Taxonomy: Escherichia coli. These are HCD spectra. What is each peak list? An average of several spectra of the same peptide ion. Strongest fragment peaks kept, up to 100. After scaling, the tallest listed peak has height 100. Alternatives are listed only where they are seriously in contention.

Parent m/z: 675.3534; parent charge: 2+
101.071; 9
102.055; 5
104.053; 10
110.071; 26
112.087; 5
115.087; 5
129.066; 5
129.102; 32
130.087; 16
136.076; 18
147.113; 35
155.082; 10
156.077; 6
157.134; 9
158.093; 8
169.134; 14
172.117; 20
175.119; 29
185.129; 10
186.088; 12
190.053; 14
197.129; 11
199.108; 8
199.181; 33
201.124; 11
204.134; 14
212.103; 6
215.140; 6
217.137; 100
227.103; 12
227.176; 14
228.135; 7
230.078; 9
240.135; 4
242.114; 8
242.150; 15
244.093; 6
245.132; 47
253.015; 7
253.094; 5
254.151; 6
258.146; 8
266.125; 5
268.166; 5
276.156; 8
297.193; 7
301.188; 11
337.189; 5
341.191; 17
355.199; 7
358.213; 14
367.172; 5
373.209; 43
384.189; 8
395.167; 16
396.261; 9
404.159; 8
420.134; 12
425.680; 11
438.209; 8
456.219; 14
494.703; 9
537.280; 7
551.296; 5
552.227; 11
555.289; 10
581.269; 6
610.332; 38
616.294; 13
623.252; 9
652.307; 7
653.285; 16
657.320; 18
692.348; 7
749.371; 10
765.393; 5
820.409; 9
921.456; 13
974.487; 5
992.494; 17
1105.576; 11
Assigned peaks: y1 147.113 | y2 204.134 | y3 341.191 | y4 456.219 | y5 555.289 | y6 692.348 | y7 749.371 | y8 820.409 | y9 921.456 | y10 992.494 | y11 1105.576 | b2 245.132 | b3 358.213 | y1-H2O 129.102 | y1-NH3 130.087 | y4-H2O 438.209 | y5-H2O 537.280 | y10-H2O 974.487 | a2 217.137 | internal AGH 266.125 | internal TAGH 367.172 | Imm-M 104.053 | Imm-H 110.071
Peptide matches:
1. MIIATAGHVDHGK (prob. 0.99)
Elemental formula: C58H96N18O17S
Intensity explained: 40%
Cleavages seen: 11 of 12
Source protein: Selenocysteine-specific elongation factor (selB, P14081)
Protein's organism: Escherichia coli
Residues whose order the peaks leave open: M1-I2